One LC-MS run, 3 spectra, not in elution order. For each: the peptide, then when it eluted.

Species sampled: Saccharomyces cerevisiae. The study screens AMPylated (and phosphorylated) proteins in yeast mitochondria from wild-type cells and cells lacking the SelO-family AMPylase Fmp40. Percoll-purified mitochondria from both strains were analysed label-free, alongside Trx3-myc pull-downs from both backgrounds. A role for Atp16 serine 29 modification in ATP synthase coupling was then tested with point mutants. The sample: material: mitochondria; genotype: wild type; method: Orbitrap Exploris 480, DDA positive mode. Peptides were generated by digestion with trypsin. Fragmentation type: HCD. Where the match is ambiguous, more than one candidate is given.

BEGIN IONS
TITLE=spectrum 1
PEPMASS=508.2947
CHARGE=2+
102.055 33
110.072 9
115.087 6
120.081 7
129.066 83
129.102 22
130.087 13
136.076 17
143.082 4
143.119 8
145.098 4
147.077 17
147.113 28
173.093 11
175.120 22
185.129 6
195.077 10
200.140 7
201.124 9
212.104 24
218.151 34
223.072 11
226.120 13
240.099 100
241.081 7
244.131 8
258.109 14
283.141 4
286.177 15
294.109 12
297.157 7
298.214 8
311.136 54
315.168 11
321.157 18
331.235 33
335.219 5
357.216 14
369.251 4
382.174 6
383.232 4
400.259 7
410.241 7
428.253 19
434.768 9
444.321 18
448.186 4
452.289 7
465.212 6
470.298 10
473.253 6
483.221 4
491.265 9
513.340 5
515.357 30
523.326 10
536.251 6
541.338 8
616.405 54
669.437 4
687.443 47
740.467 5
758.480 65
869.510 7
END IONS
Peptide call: EQAATALLAK (very high)
Assignments: {"147.11": "y1 +K", "218.15": "y2 +A", "331.24": "y3 +L", "444.32": "y4 +L", "515.36": "y5 +A", "616.41": "y6 +T", "687.44": "y7 +A", "758.48": "y8 +A", "258.11": "b2 +EQ", "129.10": "y1-H2O", "130.09": "y1-NH3", "200.14": "y2-H2O", "201.12": "y2-NH3", "669.44": "y7-H2O", "335.22": "y7-H2O++", "740.47": "y8-H2O", "869.51": "y9-NH3", "434.77": "y9-H2O++", "240.10": "b2-H2O", "241.08": "b2-NH3", "311.14": "b3-H2O", "382.17": "b4-H2O", "483.22": "b5-H2O", "102.06": "a1", "115.09": "int AA-CO", "143.08": "int AA", "145.10": "int AT-CO", "173.09": "int AT", "185.13": "int AL", "226.12": "int AAT-H2O", "244.13": "int AAT", "286.18": "int TAL", "298.21": "int ALL", "315.17": "int AATA", "357.22": "int ATAL", "369.25": "int ALLA"}
tR = 27.3 min

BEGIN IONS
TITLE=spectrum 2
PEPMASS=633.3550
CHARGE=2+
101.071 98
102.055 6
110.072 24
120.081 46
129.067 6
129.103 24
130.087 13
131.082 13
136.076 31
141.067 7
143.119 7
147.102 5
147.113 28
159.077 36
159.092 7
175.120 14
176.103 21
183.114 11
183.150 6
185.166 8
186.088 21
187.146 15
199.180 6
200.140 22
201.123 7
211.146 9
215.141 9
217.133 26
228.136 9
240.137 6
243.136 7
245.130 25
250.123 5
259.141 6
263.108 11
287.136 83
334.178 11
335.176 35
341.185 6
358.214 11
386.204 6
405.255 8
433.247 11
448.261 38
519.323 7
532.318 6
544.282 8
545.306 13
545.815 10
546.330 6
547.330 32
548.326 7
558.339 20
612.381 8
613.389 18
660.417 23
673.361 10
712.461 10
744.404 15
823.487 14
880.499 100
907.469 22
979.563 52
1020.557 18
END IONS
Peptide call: TGQVGYLVLGMK (very high)
Assignments: {"147.11": "y1 +K", "335.18": "y3 +GM", "448.26": "y4 +L", "547.33": "y5 +V", "660.42": "y6 +L", "880.50": "y8 +GY", "979.56": "y9 +V", "159.08": "b2 +TG", "287.14": "b3 +Q", "386.20": "b4 +V", "129.10": "y1-H2O", "130.09": "y1-NH3", "141.07": "b2-H2O", "131.08": "a2", "259.14": "a3", "186.09": "int GQ", "200.14": "int QV-CO", "228.14": "int QV", "334.18": "int GYL", "433.25": "int VGYL", "101.07": "Imm-Q", "136.08": "Imm-Y"}
tR = 56.3 min

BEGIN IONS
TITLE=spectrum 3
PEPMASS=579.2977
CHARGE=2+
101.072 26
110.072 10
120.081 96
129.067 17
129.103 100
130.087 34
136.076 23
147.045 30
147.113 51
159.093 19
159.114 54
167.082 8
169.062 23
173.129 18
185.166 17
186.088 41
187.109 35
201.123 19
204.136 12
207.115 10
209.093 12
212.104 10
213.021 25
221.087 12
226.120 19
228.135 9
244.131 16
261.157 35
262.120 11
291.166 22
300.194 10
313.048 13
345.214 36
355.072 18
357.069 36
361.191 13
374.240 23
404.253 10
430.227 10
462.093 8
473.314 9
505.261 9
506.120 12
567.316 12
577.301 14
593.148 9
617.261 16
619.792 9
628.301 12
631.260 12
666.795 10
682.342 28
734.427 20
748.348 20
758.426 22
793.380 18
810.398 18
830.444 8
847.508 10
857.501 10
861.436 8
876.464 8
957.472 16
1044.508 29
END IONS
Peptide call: LSFQDYLSGK (very high)
Assignments: {"147.11": "y1 +K", "204.14": "y2 +G", "291.17": "y3 +S", "404.25": "y4 +L", "567.32": "y5 +Y", "682.34": "y6 +D", "810.40": "y7 +Q", "957.47": "y8 +F", "1044.51": "y9 +S", "201.12": "b2 +LS", "129.10": "y1-H2O", "130.09": "y1-NH3", "187.11": "y2-NH3", "793.38": "y7-NH3", "173.13": "a2", "101.07": "Imm-Q", "120.08": "Imm-F", "136.08": "Imm-Y"}
tR = 58.5 min